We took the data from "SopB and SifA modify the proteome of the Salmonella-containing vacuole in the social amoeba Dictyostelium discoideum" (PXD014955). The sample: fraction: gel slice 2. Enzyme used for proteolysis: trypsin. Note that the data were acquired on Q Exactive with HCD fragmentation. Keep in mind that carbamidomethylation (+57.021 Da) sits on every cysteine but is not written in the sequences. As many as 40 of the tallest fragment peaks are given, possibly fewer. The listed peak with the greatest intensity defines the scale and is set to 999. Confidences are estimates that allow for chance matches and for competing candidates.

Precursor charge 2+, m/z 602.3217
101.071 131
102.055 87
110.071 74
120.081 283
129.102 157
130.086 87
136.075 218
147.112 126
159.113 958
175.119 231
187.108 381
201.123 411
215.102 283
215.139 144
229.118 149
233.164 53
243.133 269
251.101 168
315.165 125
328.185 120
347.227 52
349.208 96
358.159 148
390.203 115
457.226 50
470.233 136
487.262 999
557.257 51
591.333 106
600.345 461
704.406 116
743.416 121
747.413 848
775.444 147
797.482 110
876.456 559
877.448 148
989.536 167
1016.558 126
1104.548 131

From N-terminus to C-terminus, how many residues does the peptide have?
Number of residues: 10.

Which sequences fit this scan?
VDIEFLPTNR (confident)

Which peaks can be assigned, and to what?
- E immonium, 102.06
- F immonium, 120.08
- y1, 175.12
- a2, 187.11
- internal DI-CO, 201.12
- b2, 215.10
- internal IE-CO, 215.14
- internal DI, 229.12
- internal IE, 243.13
- b3, 328.19
- internal DIE, 358.16
- y3, 390.20
- b4, 457.23
- y4-NH3, 470.23
- y4, 487.26
- y5, 600.35
- y6, 747.41
- y7, 876.46
- y8, 989.54
- y9, 1104.55

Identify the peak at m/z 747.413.
That's y6 at m/z 747.413, in other words the last 6 residues (FLPTNR), charge 1+.

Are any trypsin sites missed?
No missed cleavages.

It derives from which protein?
Actin-binding protein F (abpF, Q54ET6, Dictyostelium discoideum), residues 445 to 454.

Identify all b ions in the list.
b2, b3 and b4.